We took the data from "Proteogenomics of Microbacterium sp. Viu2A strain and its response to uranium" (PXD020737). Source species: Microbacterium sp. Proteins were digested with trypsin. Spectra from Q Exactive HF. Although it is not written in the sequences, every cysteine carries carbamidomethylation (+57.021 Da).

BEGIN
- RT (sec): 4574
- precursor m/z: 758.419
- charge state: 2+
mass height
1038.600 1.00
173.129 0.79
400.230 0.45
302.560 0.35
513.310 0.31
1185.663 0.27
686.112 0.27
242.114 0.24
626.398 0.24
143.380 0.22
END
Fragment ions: 400.230 y3, 513.310 y4, 626.398 y5, 1038.600 y10, 1185.663 y11, 242.114 b3-H2O
Rank 1: STAAFGGQGIILPQR [90%]
Molecular formula: C67H110N20O20 | Theoretical neutral mass: 1514.8205 Da | Intensity explained: 61% | Precursor neutral mass: 1514.823 Da | Order not fixed by the main ion series: S1-A4, G6-I10, P13-R15